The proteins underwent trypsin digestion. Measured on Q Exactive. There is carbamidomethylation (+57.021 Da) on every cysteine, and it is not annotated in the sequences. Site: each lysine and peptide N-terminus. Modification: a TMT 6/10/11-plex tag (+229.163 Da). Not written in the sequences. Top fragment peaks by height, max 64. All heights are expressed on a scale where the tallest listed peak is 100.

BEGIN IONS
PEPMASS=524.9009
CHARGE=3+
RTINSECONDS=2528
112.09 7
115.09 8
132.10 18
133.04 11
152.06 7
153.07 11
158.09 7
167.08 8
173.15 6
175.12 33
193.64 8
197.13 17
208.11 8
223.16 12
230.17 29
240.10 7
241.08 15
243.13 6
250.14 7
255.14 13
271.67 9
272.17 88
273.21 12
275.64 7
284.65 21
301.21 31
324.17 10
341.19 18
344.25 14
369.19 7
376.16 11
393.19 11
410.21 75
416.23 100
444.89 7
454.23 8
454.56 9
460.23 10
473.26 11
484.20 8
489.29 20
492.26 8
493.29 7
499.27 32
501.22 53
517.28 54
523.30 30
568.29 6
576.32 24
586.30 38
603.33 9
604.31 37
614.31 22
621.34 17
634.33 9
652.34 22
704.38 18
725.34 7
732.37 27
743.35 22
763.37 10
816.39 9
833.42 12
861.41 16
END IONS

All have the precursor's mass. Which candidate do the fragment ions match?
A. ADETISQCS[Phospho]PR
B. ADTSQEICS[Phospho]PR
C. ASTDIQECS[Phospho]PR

(B)
Matched b and y ions: 4 for A, 8 for B and 5 for C.

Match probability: 0.99
Explained peaks:
  175.12 y1 +R
  272.17 y2 +P
  301.21 b1 +A
  416.23 b2 +D
  517.28 b3 +T
  604.31 b4 +S
  732.37 b5 +Q
  861.41 b6 +E
  158.09 y1-NH3
  255.14 y2-NH3
  341.19 y3-H3PO4
  501.22 y4-H3PO4
  614.31 y5-H3PO4
  743.35 y6-H3PO4
  499.27 b3-H2O
  586.30 b4-H2O
  273.21 a1
  489.29 a3
  576.32 a4
  704.38 a5
  833.42 a6
  243.13 int(EI)
  112.09 immonium R-NH3
  133.04 immonium C(cam)
  230.17 tag ion